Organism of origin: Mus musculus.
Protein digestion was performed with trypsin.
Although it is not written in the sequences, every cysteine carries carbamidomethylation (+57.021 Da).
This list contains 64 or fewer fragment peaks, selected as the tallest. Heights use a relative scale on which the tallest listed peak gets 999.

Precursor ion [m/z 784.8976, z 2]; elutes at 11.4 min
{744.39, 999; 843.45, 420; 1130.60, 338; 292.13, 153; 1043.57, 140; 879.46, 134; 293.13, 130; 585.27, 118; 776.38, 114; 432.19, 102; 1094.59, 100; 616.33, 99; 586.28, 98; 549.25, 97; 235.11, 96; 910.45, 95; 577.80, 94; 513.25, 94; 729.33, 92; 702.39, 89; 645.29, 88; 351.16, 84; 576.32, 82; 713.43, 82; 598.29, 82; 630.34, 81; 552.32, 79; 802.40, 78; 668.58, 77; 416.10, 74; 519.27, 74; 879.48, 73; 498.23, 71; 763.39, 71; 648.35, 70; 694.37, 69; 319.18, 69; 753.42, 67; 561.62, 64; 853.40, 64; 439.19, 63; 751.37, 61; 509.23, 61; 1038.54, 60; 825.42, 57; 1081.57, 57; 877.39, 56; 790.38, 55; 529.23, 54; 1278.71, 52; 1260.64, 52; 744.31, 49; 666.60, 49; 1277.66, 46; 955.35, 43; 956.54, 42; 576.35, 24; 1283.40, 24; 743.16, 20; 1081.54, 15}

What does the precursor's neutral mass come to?
1567.781 Da, found by subtracting 1.00728 from the m/z and multiplying the difference by 2.

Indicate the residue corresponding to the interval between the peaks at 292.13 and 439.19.
gap=147.06; residue=phenylalanine (F); residue mass=147.07

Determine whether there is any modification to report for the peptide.
Modifications to report: none.

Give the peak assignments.
y5 at 519.27, y7 +PQ at 744.39, y8 +V at 843.45, y9 +I at 956.54, y10 +S at 1043.57, y11 +S at 1130.60, y12 +F at 1277.66, b2 +YQ at 292.13, b3 +F at 439.19, b7 at 825.42, y12-17 at 1260.64, y12-18(2+) at 630.34, y13-18(2+) at 694.37, precursor-17(2+) at 776.38

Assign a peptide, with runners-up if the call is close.
YQFSSIVPQESVGK [0.99]

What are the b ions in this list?
b2, b3 and b7.

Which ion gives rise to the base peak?
The signal at m/z 744.39 corresponds to y7, namely the last 7 residues (PQESVGK), charge 1+.

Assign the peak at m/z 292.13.
Peak m/z 292.13 -> b2: the first 2 residues (YQ), charge 1+.

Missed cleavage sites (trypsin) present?
Zero.